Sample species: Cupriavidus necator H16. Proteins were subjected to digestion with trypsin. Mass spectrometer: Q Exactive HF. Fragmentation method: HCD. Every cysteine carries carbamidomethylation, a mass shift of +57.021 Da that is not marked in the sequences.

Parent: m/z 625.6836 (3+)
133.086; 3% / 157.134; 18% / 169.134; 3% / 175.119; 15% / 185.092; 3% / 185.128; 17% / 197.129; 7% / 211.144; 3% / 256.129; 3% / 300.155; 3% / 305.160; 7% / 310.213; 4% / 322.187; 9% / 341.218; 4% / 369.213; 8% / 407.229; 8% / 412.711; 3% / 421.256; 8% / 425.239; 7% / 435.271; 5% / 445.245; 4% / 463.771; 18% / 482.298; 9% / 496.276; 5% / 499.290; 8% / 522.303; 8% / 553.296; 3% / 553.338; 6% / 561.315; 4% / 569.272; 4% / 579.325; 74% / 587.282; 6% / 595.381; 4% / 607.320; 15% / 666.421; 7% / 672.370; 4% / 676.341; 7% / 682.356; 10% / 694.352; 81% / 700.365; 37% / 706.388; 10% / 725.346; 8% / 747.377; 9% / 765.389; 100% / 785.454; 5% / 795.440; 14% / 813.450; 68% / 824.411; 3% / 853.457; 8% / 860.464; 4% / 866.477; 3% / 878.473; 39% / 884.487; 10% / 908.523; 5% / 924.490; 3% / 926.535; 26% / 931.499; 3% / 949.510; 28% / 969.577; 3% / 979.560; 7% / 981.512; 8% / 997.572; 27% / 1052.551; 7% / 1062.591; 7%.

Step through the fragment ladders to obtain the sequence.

The 3+ precursor at m/z 625.6836 corresponds to a neutral mass of 1874.029 Da.

Stepping through the y ions from the C-terminus, beginning from water plus a proton (19.018):
y1 175.119: +156.101 = R
y2 322.187: +147.068 = F
y3 421.256: +99.069 = V
y4 522.303: +101.047 = T
y5 579.325: +57.022 = G
y6 694.352: +115.027 = D
y7 765.389: +71.037 = A
y8 878.473: +113.084 = L/I
y9 949.510: +71.037 = A
y10 1062.591: +113.081 = L/I
Delta mass, final y ion to intact peptide (MH+): 812.45 = a gap that this step does not resolve

The b series goes from the N-terminus, and its starting value is a proton (1.007):
b2 211.144: +210.137 = possibly L/I + P (order not shown)
b4 445.245: +234.101 = possibly A + Y, or F + S, or H + P (order not shown)
b ion 700.365: +255.120 = a gap that this step does not resolve
b ion 813.450: +113.085 = L/I
b ion 926.535: +113.085 = L/I
b ion 997.572: +71.037 = A

So far the sequence reads [210.137][234.101][255.120]LLALADGTVFR, with masses in place of the unread parts. Any L could be I.

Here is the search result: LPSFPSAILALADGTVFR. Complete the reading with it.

210.137: LP, 210.137 by calculation
234.101: SF, 234.100 by calculation
255.120: PSA, 255.122 by calculation
Total: 1874.030 Da calculated, 1874.029 Da from the precursor.

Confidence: very high, 99%
Ions assigned:
internal AI-CO: 157.134
y1+: 175.119
internal PS: 185.092
internal AI: 185.128
b2+: 211.144
internal PSA: 256.129
internal LAD: 300.155
y2-NH3+: 305.160
y2+: 322.187
internal PSAI: 369.213
y3+: 421.256
b4+: 445.245
internal PSAIL: 482.298
y4+: 522.303
internal PSAILA: 553.338
y5-H2O+: 561.315
y5+: 579.325
internal PSFPSA: 587.282
a7+: 672.370
y6-H2O+: 676.341
b7-H2O+: 682.356
y6+: 694.352
b7+: 700.365
y7-H2O+: 747.377
y7+: 765.389
a8+: 785.454
b8-H2O+: 795.440
b8+: 813.450
y8-H2O+: 860.464
y8+: 878.473
b9-H2O+: 908.523
b9+: 926.535
y9-H2O+: 931.499
y9+: 949.510
a10+: 969.577
b10-H2O+: 979.560
b10+: 997.572
y10+: 1062.591